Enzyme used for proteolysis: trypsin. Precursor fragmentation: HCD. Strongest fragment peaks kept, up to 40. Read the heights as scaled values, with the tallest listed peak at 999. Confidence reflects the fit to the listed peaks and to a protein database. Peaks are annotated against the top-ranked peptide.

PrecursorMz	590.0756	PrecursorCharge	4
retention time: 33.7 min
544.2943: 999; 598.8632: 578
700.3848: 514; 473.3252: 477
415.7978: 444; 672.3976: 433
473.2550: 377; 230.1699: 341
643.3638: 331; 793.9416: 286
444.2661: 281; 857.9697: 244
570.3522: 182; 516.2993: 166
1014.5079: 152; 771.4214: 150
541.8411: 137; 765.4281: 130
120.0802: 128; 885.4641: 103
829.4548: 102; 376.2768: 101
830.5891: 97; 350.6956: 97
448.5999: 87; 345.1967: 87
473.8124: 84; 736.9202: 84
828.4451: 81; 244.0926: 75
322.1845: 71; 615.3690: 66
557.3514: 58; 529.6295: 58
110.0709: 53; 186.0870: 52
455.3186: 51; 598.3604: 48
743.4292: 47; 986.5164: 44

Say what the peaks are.
y1 +K(+229.16) = 376.2768 | y2 +P = 473.3252 | y3 +K(+229.16) = 830.5891 | y3(2+) = 415.7978 | y5(2+) +HD = 541.8411 | y6(2+) +G = 570.3522 | y7(2+) +G = 598.8632 | y8(2+) +F = 672.3976 | y8(3+) = 448.5999 | y9(2+) +E = 736.9202 | y10(2+) +G = 765.4281 | y11(2+) +G = 793.9416 | y11(3+) = 529.6295 | y12(2+) +A = 829.4548 | y13(2+) +G = 857.9697 | b1 +(+229.16)-D = 345.1967 | b2 +Q = 473.2550 | b3 +A = 544.2943 | b4 +V = 643.3638 | b5 +G = 700.3848 | b6 +A = 771.4214 | b7 +G = 828.4451 | b8 +G = 885.4641 | b9 +E = 1014.5079 | y2-H2O = 455.3186 | a3 = 516.2993 | a4 = 615.3690 | a6 = 743.4292 | a9 = 986.5164 | GAG internal = 186.0870 | GGE internal = 244.0926 | imm. H = 110.0709 | imm. F = 120.0802 | cleaved tag = 230.1699

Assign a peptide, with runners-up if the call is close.
(+229.16)-DQAVGAGGEFGGHDK(+229.16)PK(+229.16) (confidence 99%)

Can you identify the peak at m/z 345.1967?
m/z 345.1967 represents b1, namely the first residue (D), charge 1+.

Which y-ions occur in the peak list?
y1, y2, y3, y5, y6, y7, y8, y9, y10, y11, y12 and y13.

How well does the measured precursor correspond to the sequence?
The computed m/z is 590.0759; the error is therefore -0.5 ppm.